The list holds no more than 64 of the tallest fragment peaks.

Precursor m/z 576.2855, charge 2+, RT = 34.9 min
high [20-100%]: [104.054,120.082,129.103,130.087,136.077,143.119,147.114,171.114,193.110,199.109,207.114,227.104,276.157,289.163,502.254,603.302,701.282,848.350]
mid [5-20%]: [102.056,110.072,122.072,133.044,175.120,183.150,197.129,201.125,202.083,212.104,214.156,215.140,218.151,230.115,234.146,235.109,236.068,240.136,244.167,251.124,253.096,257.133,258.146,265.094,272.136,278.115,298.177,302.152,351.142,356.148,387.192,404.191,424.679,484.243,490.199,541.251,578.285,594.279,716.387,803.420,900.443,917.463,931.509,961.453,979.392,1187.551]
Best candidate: AYNSLTPEEK
Certainty: secure
Mods: none
Calculated monoisotopic mass: 1150.5506 Da
Mass error: +5.1 ppm
Explained intensity: 47%
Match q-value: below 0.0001
Residues whose order the peaks leave open: A1-Y2, P7-E8
Fragment matches: {"Imm-Y": 136.077, "a2": 207.114, "y1-H2O": 129.103, "y4": 502.254, "y1": 147.114, "y2": 276.157, "y1-NH3": 130.087, "y5": 603.302, "b2": 235.109, "y2-H2O": 258.146, "internal PEE": 356.148, "y8": 917.463, "y7": 803.420, "Imm-E": 102.056, "y6": 716.387, "y5++": 302.152, "y8-NH3": 900.443, "y3-H2O": 387.192, "y4-H2O": 484.243}

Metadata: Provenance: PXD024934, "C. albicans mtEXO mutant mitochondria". Sample source (organism): Candida albicans. Isolated mitochondria; filter-aided sample preparation with trypsin digestion on 30 kDa spin filters; LC-MS/MS on an LTQ Orbitrap Elite. Conditions of this sample: material: isolated mitochondria; extract: FASP trypsin digest. The digesting enzyme was trypsin. Fragmentation: HCD; instrument: LTQ Orbitrap Elite.